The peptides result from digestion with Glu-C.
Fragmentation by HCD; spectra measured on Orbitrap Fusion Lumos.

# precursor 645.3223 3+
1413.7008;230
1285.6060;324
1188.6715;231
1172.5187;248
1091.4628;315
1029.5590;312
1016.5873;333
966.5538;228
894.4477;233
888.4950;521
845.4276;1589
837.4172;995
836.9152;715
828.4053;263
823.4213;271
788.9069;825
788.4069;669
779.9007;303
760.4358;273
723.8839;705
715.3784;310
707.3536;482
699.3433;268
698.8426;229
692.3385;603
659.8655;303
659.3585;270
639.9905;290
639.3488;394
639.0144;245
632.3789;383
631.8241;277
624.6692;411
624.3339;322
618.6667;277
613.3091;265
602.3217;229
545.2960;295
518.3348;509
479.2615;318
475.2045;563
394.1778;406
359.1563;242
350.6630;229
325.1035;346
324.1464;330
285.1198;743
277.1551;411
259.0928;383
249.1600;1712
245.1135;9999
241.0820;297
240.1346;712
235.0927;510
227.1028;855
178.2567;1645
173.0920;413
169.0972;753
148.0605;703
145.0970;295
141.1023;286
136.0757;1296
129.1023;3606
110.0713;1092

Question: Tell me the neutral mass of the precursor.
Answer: 1932.945 Da, calculated as (m/z − 1.00728) × 3.

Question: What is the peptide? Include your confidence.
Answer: YIKLNQQKTAEEENPE
Reliability: near certain

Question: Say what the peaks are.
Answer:
imm(Y) 136.0757
internal TA-28 145.0970
y1 148.0605
internal TA 173.0920
y2-18 227.1028
internal EE-18 241.0820
y2 245.1135
a2 249.1600
internal EE 259.0928
b2 277.1551
y3 359.1563
b4 518.3348
b5 632.3789
b11^2+ 659.3585
b11^2+ M+1 659.8655
b12^2+ 723.8839
b6 760.4358
b13^2+ 788.4069
b13^2+ M+1 788.9069
b14-17^2+ 836.9152
b14-17^2+ M+1 837.4172
b14^2+ 845.4276
b7 888.4950
b8 1016.5873
b10 1188.6715

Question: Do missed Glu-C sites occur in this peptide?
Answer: It contains 3, located after E11, E12 and E13.

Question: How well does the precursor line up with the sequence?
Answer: The error is +1.1 ppm, given a calculated m/z of 645.3216.

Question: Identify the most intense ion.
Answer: At m/z 245.1135 the ion is y2, which denotes the last 2 residues (PE), charge 1+.